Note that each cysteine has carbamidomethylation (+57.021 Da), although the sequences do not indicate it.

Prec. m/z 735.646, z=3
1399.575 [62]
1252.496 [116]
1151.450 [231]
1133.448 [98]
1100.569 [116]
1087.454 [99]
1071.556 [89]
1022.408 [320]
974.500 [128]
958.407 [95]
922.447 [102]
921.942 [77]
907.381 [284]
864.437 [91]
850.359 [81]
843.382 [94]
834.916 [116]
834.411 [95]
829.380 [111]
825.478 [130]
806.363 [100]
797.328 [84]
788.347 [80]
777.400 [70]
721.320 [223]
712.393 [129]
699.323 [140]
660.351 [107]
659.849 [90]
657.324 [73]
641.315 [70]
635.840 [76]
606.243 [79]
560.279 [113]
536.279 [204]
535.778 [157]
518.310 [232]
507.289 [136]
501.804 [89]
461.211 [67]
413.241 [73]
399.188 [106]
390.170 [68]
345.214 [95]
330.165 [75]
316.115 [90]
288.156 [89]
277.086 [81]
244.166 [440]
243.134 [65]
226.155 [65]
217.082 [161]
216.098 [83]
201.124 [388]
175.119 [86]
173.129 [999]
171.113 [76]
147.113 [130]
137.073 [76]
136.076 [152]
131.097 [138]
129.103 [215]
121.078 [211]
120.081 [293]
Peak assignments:
m/z 173.129: a2
m/z 244.166: y2
m/z 201.124: b2
m/z 1022.408: y9
m/z 120.081: imm. F
m/z 907.381: y8
m/z 1151.450: y10
m/z 721.320: y6
m/z 129.103: y1-H2O
m/z 217.082: SE internal
m/z 147.113: y1
m/z 1252.496: y11
m/z 399.188: b4-H2O
m/z 806.363: b7
m/z 1087.454: y10-CH4SO
m/z 1133.448: y10-H2O
m/z 345.214: y3
m/z 958.407: y9-CH4SO
m/z 843.382: y8-CH4SO
m/z 288.156: b3
m/z 277.086: EM(ox) internal
m/z 850.359: y7
m/z 788.347: b7-H2O
m/z 330.165: LSE internal
m/z 657.324: y6-CH4SO
m/z 641.315: b6-H2O
m/z 390.170: LEM(ox) internal
m/z 226.155: y2-H2O
m/z 243.134: EL internal
m/z 1399.575: y12
Proposed sequence: SLSELEM(ox)FTEDGENM(ox)DTPK
Match confidence: 0.99
Modifications: oxidation on M7 and oxidation on M15; Share of listed intensity explained: 58%; Species: Arabidopsis thaliana; Measured neutral mass: 2203.916 Da; Residues whose order the peaks leave open: S1-L2, E4-M7, N14-D16

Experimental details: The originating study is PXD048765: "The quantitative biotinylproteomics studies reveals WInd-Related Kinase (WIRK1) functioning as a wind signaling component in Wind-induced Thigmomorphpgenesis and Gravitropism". Sampled organism(s): Arabidopsis thaliana. The sample: material: aerial parts; treatment: wind 4 m/s for 5 min; genotype: MKK1-TurboID transgenic. Measured on Orbitrap Fusion Lumos.